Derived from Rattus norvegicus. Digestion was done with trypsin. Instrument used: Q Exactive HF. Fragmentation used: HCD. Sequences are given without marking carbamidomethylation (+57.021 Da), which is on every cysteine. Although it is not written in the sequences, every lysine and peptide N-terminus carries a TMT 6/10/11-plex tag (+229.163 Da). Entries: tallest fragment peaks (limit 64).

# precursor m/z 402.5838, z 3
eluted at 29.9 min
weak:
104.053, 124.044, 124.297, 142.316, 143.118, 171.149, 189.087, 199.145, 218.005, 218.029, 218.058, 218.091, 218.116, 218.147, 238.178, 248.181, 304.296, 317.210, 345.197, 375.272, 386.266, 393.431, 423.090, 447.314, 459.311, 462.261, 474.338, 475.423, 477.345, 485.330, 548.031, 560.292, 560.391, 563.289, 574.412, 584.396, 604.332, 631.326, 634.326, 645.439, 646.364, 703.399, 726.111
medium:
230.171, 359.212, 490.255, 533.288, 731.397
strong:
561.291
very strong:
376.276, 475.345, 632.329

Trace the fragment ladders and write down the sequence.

The neutral mass calculated from the precursor m/z 402.5838 and charge 3+ is 1204.730 Da.

y series, C-terminal residue first, counted from water plus a proton (19.018):
y1 376.276: +357.258 = K(+229.16)
y2 475.345: +99.069 = V
y3 574.412: +99.067 = V
Whole peptide (MH+) minus the last y ion: 631.32 = a stretch of undetermined residues

The b-ion series, read from the N-terminus, with a start of 1.007 (one proton):
b1 359.212: +358.205 = E with the terminal +229.16
b2 490.255: +131.043 = M
b3 561.291: +71.036 = A
b4 632.329: +71.038 = A
b5 731.397: +99.068 = V
Subtract the last b ion from the whole peptide (MH+, less water): 456.33 = a mass that would fit K(+229.16) + V

The matched peptide is EMAAVVK, calculated mass 1204.726 Da.

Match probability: 98%
Marked peaks: immonium M at 104.053; internal-VV-CO at 171.149; internal-VV at 199.145; intact tag at 230.171; y2++ at 238.178; b1 at 359.212; y1 at 376.276; a2 at 462.261; y2 at 475.345; b2 at 490.255; b3 at 561.291; y3 at 574.412; a4 at 604.332; b4 at 632.329; a5 at 703.399; b5 at 731.397